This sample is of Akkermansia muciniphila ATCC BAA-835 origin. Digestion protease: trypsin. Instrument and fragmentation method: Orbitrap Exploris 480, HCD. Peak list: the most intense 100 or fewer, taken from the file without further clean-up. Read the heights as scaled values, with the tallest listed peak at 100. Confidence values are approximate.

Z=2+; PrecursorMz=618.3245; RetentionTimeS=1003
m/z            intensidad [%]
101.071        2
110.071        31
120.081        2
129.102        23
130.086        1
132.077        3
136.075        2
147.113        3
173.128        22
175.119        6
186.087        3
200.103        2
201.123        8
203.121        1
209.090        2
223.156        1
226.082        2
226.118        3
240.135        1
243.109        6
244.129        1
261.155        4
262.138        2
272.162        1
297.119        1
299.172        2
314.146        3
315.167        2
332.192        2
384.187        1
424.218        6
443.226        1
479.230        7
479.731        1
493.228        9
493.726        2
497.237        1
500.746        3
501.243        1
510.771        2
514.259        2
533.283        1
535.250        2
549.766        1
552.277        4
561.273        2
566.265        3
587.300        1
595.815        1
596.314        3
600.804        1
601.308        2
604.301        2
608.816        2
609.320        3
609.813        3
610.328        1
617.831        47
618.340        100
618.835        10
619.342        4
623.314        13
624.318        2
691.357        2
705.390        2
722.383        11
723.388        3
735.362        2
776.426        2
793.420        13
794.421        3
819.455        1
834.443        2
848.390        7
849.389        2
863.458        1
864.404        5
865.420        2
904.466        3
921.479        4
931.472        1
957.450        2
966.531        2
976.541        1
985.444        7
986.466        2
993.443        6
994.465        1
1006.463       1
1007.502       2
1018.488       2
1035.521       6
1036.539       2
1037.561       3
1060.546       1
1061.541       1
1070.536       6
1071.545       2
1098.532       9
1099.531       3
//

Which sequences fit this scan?
- SLNQAVAQYNK: firm, 99%

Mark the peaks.
mz,ion
147.11,y1
261.16,y2
424.22,y3
552.28,y4
623.31,y5
722.38,y6
793.42,y7
921.48,y8
1035.52,y9
201.12,b2
315.17,b3
443.23,b4
514.26,b5
129.10,y1-H2O
130.09,y1-NH3
244.13,y2-NH3
535.25,y4-NH3
1018.49,y9-NH3
497.24,b5-NH3
173.13,a2
609.32,p-H2O^2
609.81,p-NH3^2
299.17,internal QAV
314.15,internal NQA
101.07,imm(Q)
136.08,imm(Y)
624.32,y5 M+1
723.39,y6 M+1
794.42,y7 M+1
Likely also present: NKEEAMNMLR/2 at m/z 618.30, with y1 175.12, y4 533.28, y6 735.36, y7 864.40, y8 993.44